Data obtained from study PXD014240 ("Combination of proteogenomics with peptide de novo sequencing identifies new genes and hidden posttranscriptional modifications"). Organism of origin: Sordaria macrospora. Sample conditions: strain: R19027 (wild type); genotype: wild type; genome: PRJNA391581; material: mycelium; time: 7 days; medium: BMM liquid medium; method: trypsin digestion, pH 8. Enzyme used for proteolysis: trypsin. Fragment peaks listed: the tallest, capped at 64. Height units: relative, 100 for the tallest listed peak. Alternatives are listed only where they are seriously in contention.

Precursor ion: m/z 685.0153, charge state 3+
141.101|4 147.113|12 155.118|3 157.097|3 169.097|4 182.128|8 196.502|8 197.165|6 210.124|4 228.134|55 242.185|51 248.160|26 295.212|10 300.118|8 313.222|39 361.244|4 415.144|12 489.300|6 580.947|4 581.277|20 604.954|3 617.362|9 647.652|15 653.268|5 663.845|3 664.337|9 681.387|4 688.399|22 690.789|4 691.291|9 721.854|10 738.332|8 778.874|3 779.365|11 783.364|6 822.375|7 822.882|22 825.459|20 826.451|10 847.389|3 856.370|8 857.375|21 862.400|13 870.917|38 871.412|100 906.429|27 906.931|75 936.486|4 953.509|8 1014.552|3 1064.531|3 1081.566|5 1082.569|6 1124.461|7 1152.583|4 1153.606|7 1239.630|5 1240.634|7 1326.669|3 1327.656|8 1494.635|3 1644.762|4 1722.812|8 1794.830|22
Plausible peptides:
1) IKAPSDDSSAQQHAQQITK [99%]
Mods: none | Chemical formula: C85H141N27O32 | Precursor error: +0.2 ppm | Bond coverage: 15 of 18 | Protein match: Snf7-domain-containing protein (SMACR_07161, A0A8S8ZM16) | Organism: Sordaria macrospora | Precursor neutral mass: 2052.024 Da | Residues whose order the peaks leave open: I1-K2, S9-A10
Peak identities: b(2) 242.185, b(3) 313.222, y(16)(2+) 870.917, y(17)(2+) 906.429, y(2) 248.160, y(6) 688.399, y(17)-17 1794.830, y(7) 825.459, y(16)-17(2+) 862.400, internal-PSDD 415.144, y(1) 147.113, b(3)-18 295.212, y(5) 617.362, internal-PSD 300.118, y(8) 953.509, y(16)-18 1722.812, y(15)(2+) 822.375, y(11) M+1 1240.634, y(9) M+1 1082.569, y(4) 489.300, y(9) 1081.566, y(11) 1239.630, y(3) 361.244, internal-AP 169.097, internal-AP-28 141.101, y(8)-17 936.486, y(14)(2+) 778.874, y(12)(2+) 663.845, y(9)-17 1064.531, y(12) 1326.669